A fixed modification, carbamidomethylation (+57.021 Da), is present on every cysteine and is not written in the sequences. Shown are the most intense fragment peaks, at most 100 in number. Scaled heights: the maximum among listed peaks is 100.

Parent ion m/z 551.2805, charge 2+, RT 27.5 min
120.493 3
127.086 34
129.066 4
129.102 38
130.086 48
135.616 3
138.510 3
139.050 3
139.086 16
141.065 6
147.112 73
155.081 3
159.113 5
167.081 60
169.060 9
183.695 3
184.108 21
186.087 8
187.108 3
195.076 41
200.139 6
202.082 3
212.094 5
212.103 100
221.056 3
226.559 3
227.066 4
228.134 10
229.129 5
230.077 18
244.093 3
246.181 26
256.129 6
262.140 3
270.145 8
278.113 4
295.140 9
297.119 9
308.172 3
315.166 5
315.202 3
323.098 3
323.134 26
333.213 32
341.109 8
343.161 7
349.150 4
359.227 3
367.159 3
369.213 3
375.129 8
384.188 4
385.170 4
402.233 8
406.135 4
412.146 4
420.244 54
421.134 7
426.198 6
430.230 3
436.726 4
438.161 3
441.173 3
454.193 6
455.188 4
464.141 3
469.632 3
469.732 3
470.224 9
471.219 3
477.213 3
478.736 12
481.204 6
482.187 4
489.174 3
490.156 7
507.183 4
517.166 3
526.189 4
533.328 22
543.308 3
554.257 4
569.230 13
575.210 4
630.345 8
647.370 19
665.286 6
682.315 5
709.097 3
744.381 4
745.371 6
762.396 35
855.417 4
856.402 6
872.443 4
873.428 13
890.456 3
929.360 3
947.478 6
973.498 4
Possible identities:
1) (+26.02)-QGQDNLSSVK (0.90)
PTMs: an acetaldehyde adduct on the N-terminus | Precursor error: +0.2 ppm | Matched intensity: 69% | Backbone bonds with an ion: 9 of 9 | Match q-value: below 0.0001 | Protein match: Endoplasmic reticulum resident protein 29 (ERP29, P30040) | Location: 183-192 | Species: Homo sapiens | Observed mass: 1100.546 Da | Order not shown by the fragments: none
Annotation:
147.112: y_1+
246.181: y_2+
333.213: y_3+
420.244: y_4+
533.328: y_5+
647.370: y_6+
762.396: y_7+
890.456: y_8+
947.478: y_9+
155.081: b_1+
212.103: b_2+
455.188: b_4+
569.230: b_5+
682.315: b_6+
129.102: y_1-H2O+
130.086: y_1-NH3+
315.202: y_3-H2O+
402.233: y_4-H2O+
630.345: y_6-NH3+
744.381: y_7-H2O+
745.371: y_7-NH3+
872.443: y_8-H2O+
873.428: y_8-NH3+
436.726: y_8-H2O++
195.076: b_2-NH3+
323.134: b_3-NH3+
438.161: b_4-NH3+
665.286: b_6-NH3+
127.086: a_1+
184.108: a_2+
159.113: internal SV-CO
186.087: internal GQ
187.108: internal SV
200.139: internal NL-CO
202.082: internal DN-CO
228.134: internal NL
230.077: internal DN
244.093: internal QD
315.166: internal NLS
343.161: internal DNL
471.219: internal QDNL

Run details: The specimen is from Homo sapiens. The study characterises S656, a molecular glue degrader that drives CRL4-dependent degradation of cyclin K, found in a phenotypic screen of primary acute myeloid leukemia specimens. Whole-proteome mass spectrometry compared OCI-AML5 cells treated for 5 hours with 8 µM S656 or DMSO vehicle in biological triplicate. The sample: strain: OCI-AML5; material: cells. The peptides come from proteins digested with trypsin. The fragmentation method was HCD, and the measurements were made on Q Exactive HF.